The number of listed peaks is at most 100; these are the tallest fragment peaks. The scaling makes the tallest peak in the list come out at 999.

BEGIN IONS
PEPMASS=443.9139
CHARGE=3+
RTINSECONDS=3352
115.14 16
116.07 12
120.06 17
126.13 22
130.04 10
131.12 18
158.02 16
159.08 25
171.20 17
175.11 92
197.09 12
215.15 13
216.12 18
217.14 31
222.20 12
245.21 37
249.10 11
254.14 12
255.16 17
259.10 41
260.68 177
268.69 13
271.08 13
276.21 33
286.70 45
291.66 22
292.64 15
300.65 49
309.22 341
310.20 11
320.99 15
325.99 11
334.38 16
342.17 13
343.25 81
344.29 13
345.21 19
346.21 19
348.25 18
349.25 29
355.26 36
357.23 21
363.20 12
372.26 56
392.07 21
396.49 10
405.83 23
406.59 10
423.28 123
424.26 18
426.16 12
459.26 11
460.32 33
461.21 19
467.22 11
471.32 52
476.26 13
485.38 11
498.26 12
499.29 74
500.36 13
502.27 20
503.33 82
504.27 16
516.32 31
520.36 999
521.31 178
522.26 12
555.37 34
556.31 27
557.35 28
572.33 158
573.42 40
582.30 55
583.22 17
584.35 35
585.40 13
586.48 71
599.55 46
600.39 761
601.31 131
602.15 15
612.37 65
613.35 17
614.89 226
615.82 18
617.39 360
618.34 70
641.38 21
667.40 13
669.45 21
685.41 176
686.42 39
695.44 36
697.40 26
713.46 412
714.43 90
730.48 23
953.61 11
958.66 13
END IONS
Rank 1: TGGRVELPPFTR
Confidence: secure
Intensity explained: 74% | Order taken from the database: G3-R4
Peaks accounted for:
b2 159.08
y1 175.11
y4 2+ 260.68
y2 276.21
y5 2+ 309.22
b4-NH3 355.26
b4 372.26
b8 2+ 405.83
y3 423.28
y3 isotope 424.26
b5 471.32
y4-NH3 503.33
y4-NH3 isotope 504.27
y4 520.36
y4 isotope 521.31
a6 572.33
y10 2+ 586.48
b6 600.39
b6 isotope 601.31
y11 2+ 614.89
y5 617.39
y5 isotope 618.34
a7 685.41
b7-H2O 695.44
b7 713.46
b7 isotope 714.43
y6 730.48

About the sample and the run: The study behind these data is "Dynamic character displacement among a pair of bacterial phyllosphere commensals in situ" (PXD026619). Organisms in this study: Rhizobium sp. Leaf68 and Sphingomonas sp. Leaf257. Protease: trypsin. Peptides were fragmented with HCD and the spectra were recorded on Orbitrap Fusion. Fragment masses are of low resolution, good to about 0.5 m/z.